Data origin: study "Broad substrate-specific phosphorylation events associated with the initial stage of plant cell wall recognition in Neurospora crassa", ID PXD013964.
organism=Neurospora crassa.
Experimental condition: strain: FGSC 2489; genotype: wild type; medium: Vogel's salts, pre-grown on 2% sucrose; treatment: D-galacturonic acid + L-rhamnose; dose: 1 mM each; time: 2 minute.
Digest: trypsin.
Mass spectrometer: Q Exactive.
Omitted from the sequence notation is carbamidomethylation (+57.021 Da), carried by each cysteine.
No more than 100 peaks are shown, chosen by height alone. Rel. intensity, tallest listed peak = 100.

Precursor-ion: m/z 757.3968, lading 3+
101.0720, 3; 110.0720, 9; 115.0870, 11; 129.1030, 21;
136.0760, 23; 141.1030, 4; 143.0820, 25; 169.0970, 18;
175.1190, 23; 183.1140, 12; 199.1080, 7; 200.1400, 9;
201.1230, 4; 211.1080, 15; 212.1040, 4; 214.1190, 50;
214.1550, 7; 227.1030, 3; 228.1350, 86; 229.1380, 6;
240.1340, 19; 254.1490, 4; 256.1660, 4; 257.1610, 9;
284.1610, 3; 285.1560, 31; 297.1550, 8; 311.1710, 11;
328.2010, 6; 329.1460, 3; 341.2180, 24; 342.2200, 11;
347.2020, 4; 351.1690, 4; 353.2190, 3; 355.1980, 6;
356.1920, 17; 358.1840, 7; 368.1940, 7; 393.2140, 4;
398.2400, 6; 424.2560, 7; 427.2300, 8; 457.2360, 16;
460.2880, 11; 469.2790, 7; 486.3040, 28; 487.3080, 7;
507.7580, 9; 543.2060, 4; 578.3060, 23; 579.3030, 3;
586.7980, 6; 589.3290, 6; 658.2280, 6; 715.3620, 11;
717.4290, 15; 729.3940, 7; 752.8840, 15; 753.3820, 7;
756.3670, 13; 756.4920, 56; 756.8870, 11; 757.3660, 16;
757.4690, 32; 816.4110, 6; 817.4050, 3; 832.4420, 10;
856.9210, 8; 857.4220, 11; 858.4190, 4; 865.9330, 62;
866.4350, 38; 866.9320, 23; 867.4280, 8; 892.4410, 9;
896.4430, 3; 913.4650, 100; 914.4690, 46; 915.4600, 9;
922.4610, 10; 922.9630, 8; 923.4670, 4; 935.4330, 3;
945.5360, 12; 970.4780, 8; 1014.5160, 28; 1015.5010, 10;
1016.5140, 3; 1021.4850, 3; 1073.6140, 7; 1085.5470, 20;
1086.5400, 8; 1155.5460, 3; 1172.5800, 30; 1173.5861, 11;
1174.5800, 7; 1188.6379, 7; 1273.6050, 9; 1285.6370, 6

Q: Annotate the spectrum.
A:
y1+ 175.12
y3+ 347.20
y4+ 460.29
y5+ 589.33
y6+ 717.43
y7+ 832.44
y8+ 945.54
y13++ 752.88
y15++ 865.93
y16++ 922.46
b2+ 143.08
b3+ 214.12
b4+ 285.16
b5+ 356.19
b6+ 427.23
y15-H2O++ 856.92
y15-NH3++ 857.42
y16-H2O++ 913.47
a2+ 115.09
a4+ 257.16
internal-PE-CO 199.11
internal-PE 227.10
internal-AAL 256.17
internal-AALP 353.22
internal-PESND 543.21
internal-PESNDD 658.23
y13++ isotope 753.38
y15++ isotope 866.44
y15++ 2nd isotope 866.93
y15++ 3rd isotope 867.43
y16++ isotope 922.96
y16++ 2nd isotope 923.47

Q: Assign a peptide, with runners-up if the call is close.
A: AAAAAALPESNDDKLDKEIATR
Reliability: 0.99